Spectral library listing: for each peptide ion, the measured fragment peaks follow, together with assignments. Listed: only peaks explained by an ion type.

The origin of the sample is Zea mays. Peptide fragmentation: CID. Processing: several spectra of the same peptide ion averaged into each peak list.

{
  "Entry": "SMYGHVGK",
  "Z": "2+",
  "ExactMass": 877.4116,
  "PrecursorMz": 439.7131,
  "peaks": [[191.08,3,"a2"],[204.13,1,"y2"],[219.07,2,"b2"],[237.13,4,"int HV"],[303.20,6,"y3"],[330.67,1,"y6 2+"],[351.17,6,"int GHVG"],[358.15,42,"int YGH"],[396.19,4,"y7 2+"],[422.25,1,"y4-H2O"],[457.21,20,"int YGHV"],[489.18,2,"int MYGH"],[497.27,42,"y5"],[548.22,5,"a5"],[558.21,1,"b5-H2O"],[576.22,5,"b5"],[647.29,1,"a6"],[660.34,100,"y6"],[675.29,2,"b6"],[732.31,2,"b7"],[791.38,10,"y7"]]
}
Probability: 0.99

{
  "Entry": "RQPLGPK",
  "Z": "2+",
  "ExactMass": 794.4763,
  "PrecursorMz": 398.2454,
  "peaks": [[226.11,2,"int QP"],[244.16,9,"y2"],[257.17,3,"a2"],[268.14,3,"b2-NH3"],[283.17,1,"y3-H2O"],[285.16,14,"b2"],[286.17,2,"b2 M+1"],[301.18,12,"y3"],[354.22,1,"a3"],[382.21,2,"b3"],[389.73,4,"precursor-NH3 2+"],[414.26,4,"y4"],[467.30,33,"a4"],[478.27,3,"b4-NH3"],[495.29,21,"b4"],[511.31,12,"y5"],[524.32,28,"a5"],[535.29,11,"b5-NH3"],[552.32,100,"b5"],[622.34,3,"y6-NH3"],[639.37,3,"y6"],[649.37,3,"b6"]]
}
Probability: 0.99

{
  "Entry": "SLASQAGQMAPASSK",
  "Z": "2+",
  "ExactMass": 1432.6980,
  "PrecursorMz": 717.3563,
  "peaks": [[358.17,24,"int ASQA"],[469.23,18,"b5-H2O"],[489.26,100,"y5"],[538.25,14,"y11 2+"],[538.76,16,"y11 2+ M+1"],[540.27,21,"b6-H2O"],[558.28,51,"b6"],[560.30,51,"y6"],[572.77,10,"y12-H2O 2+"],[581.78,11,"y12 2+"],[598.28,9,"b7-NH3"],[608.79,11,"y13-NH3 2+"],[674.32,10,"y7-NH3"],[691.33,39,"y7"],[708.34,50,"precursor-H2O 2+"],[708.82,15,"precursor-NH3 2+"],[743.36,10,"b8"],[801.38,13,"y8-H2O"],[819.38,33,"y8"],[874.40,33,"b9"],[876.42,69,"y9"],[927.42,15,"b10-H2O"],[945.43,10,"b10"],[947.45,48,"y10"],[1075.50,20,"y11"],[1162.55,16,"y12"]]
}
Probability: 0.99